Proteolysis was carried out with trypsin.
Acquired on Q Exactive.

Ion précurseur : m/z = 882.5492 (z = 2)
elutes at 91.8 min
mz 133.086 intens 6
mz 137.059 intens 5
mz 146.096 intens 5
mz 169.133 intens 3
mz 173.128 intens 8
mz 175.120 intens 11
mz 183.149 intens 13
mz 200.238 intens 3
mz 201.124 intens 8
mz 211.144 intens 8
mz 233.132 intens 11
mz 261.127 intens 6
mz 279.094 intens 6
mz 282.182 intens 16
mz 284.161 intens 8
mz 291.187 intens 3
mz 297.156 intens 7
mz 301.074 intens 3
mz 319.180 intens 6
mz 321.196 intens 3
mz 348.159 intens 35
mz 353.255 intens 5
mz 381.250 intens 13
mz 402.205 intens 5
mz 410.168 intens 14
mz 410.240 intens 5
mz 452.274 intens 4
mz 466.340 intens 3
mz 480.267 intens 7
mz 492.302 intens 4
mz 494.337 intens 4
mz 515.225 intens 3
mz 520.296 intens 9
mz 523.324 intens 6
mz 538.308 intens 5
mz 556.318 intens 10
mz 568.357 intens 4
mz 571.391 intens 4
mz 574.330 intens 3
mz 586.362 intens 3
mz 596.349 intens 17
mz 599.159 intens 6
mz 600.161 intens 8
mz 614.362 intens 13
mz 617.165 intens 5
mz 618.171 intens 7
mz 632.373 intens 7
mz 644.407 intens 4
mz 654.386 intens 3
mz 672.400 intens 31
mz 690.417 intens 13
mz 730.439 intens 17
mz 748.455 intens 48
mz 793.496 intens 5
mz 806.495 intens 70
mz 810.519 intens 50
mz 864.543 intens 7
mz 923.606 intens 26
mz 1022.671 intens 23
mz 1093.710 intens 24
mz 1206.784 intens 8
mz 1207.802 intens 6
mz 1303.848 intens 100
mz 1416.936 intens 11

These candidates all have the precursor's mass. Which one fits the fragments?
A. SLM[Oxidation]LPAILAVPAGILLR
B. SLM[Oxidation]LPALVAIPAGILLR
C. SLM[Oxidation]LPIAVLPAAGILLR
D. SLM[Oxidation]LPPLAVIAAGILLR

The answer is SLM[Oxidation]LPIAVLPAAGILLR, option C. The counts of b and y ions that match are 8 for A, 9 for B, 11 for C and 7 for D.

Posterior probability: 99%
Peak identities:
a2 173.128
y1 175.120
b2 201.124
PIA internal 282.182
b3-CH4SO 284.161
PAAG internal 297.156
b3 348.159
PIAV internal 381.250
PAAGI internal 410.240
PIAVL internal 494.337
PAAGIL internal 523.324
y5 571.391
y8-NH3 793.496
y8 810.519
y9 923.606
y10 1022.671
y11 1093.710
y12 1206.784
y13 1303.848
y14 1416.936